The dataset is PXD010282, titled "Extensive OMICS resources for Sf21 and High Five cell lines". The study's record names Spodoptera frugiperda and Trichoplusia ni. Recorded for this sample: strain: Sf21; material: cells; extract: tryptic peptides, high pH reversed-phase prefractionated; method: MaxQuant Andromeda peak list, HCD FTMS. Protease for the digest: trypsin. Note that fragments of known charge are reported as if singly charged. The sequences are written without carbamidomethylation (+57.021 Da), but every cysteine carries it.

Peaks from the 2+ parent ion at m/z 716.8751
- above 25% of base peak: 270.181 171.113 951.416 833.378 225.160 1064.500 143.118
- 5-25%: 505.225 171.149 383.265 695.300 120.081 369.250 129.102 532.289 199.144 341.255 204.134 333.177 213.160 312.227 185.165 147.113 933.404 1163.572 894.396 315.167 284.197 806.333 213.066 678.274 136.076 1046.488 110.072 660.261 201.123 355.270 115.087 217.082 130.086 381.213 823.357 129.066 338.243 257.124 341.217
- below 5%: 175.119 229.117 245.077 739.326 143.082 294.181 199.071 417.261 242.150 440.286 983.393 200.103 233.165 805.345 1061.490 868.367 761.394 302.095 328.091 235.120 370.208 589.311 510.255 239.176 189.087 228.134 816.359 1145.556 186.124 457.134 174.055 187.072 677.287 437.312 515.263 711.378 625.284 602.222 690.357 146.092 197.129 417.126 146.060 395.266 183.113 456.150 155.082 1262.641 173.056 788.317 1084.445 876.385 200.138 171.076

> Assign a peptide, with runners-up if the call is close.
VAVVLGAQW(+3.99)GDEGK (probable)

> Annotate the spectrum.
[(270.181, "b3"), (171.113, "b2"), (951.416, "y9"), (1064.500, "y10"), (143.118, "a2"), (505.225, "y5"), (171.149, "internal-VV-CO"), (383.265, "internal-AVVL"), (695.300, "y6"), (369.250, "b4"), (129.102, "y1-H2O"), (199.144, "internal-VV"), (341.255, "a4"), (204.134, "y2"), (333.177, "y3"), (213.160, "internal-VL"), (312.227, "internal-VVL"), (185.165, "internal-VL-CO"), (147.113, "y1"), (933.404, "y9-H2O"), (1163.572, "y11"), (894.396, "y8"), (315.167, "y3-H2O"), (806.333, "y7-NH3"), (678.274, "y6-NH3"), (1046.488, "y10-H2O"), (217.082, "internal-DE-CO"), (130.086, "y1-NH3"), (823.357, "y7"), (129.066, "internal-GA"), (257.124, "internal-GAQ"), (341.217, "internal-VLGA"), (245.077, "internal-DE"), (242.150, "internal-LGA"), (200.103, "internal-AQ"), (805.345, "y7-H2O"), (370.208, "internal-LGAQ"), (1145.556, "y11-H2O"), (186.124, "y2-H2O"), (187.072, "internal-EG"), (677.287, "y6-H2O"), (1262.641, "y12"), (173.056, "internal-GD"), (876.385, "y8-H2O")]

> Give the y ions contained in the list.
y1, y2, y3, y5, y6, y7, y8, y9, y10, y11 and y12.